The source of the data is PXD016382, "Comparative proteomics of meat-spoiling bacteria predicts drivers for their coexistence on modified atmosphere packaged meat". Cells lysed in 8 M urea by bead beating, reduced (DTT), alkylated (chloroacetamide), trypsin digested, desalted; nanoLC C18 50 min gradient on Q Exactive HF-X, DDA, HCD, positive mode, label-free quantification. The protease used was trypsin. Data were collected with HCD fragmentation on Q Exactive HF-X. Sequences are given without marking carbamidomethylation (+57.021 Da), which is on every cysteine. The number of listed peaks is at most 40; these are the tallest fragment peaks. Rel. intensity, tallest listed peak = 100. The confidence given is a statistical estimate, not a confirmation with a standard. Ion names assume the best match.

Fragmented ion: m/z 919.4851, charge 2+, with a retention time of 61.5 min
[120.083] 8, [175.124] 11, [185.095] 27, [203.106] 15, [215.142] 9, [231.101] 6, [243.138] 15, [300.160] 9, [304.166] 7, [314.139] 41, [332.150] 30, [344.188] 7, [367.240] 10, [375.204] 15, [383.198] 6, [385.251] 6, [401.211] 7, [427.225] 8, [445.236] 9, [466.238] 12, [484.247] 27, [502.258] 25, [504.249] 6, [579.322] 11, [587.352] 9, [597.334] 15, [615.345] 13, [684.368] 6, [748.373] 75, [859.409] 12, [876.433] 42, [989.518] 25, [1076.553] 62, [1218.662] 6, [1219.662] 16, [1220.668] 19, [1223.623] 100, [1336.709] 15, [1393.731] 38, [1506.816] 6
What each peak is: 175.124 y1 +R, 304.166 y2 +E, 375.204 y3 +A, 504.249 y4 +E, 748.373 y6 +PF, 876.433 y7 +Q, 989.518 y8 +I, 1076.553 y9 +S, 1223.623 y10 +F, 1336.709 y11 +I, 1393.731 y12 +G, 1506.816 y13 +L, 203.106 b2 +TT, 332.150 b3 +E, 445.236 b4 +L, 502.258 b5 +G, 615.345 b6 +I, 859.409 y7-17, 185.095 b2-18, 314.139 b3-18, 427.225 b4-18, 484.247 b5-18, 597.334 b6-18, 587.352 a6, 215.142 internal EL-28, 231.101 internal TE, 243.138 internal EL, 300.160 internal ELG, 344.188 internal TEL, 401.211 internal TELG, 120.083 imm. F
Match: TTELGIFSIQPFEAER
ID confidence: 99%
Modifications: none
Formula: C83H128N20O27
Precursor error: +16.2 ppm
Cleavages seen: 13 of 15
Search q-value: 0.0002
Precursor neutral mass: 1836.956 Da
Residues the ladder does not order: P11-F12